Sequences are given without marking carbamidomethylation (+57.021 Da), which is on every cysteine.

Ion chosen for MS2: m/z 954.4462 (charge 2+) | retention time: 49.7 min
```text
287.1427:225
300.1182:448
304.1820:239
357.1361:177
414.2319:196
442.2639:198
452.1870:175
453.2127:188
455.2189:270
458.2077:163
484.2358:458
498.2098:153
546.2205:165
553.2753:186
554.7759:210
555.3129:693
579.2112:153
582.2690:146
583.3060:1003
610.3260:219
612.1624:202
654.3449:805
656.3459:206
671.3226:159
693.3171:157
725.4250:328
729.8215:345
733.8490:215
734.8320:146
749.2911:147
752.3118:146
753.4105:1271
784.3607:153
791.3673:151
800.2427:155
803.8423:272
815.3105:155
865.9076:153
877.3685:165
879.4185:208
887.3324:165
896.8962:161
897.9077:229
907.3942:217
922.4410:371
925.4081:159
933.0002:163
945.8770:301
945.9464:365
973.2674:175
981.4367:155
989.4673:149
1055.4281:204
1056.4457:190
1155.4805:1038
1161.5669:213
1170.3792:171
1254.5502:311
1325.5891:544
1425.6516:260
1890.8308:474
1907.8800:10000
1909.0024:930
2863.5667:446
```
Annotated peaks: 907.39 (y_8), 1155.48 (y_10), 1254.55 (y_11), 1325.59 (y_12), 897.91 (y_17²⁺), 484.24 (b_5), 583.31 (b_6), 654.34 (b_7), 753.41 (b_8), 865.91 (y_17-CH4SO²⁺), 555.31 (a_6), 922.44 (precursor-CH4SO²⁺), 945.95 (precursor-NH3²⁺), 1907.88 (precursor), 300.12 (int(PDS))
Matches: {"LPDSAVAVTM(ox)SECEVGAR": "very likely"}
Modified residues: oxidation on M10; Mass error: +0.7 ppm; Matched intensity: 63%; Bond coverage: 6 of 17; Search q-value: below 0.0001; Neutral mass: 1906.878 Da

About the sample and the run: The peptides come from proteins digested with trypsin. Instrument | timsTOF Pro.